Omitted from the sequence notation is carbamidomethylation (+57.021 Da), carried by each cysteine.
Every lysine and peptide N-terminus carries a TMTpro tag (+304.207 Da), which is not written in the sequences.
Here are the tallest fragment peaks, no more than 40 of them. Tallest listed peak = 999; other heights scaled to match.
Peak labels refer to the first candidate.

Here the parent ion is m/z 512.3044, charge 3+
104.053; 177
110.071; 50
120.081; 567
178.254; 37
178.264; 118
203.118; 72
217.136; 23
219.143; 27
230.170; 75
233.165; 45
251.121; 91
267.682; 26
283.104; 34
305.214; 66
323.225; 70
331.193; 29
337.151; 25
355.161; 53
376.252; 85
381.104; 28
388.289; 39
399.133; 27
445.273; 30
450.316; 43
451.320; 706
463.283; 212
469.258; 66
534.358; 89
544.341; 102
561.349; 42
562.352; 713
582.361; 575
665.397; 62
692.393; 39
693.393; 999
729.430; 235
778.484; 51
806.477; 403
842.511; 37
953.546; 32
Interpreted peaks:
- y1 +K, 451.320
- y2 +M, 582.361
- y3 +F, 729.430
- y4 +L, 842.511
- b1 +A, 376.252
- b2 +S, 463.283
- b3 +V, 562.352
- b4 +M, 693.393
- b5 +L, 806.477
- b6 +F, 953.546
- b2-H2O, 445.273
- b3-H2O, 544.341
- a3, 534.358
- a4, 665.397
- a5, 778.484
- Imm-M, 104.053
- Imm-F, 120.081
- cleaved tag, 305.214
Sequence: ASVMLFMK 0.99
Modified residues: only the fixed ones
Elemental formula: C58[13C]14H121N11[15N]4O16S2
Bond coverage: 7 of 7
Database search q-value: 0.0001
Organism: Mus musculus
Neutral mass: 1533.891 Da

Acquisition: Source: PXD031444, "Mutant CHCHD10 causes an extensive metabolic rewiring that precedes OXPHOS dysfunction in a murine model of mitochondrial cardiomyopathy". The sample was taken from Mus musculus. Digestion was done with trypsin. The instrument was Orbitrap Fusion Lumos, and the fragmentation method was HCD.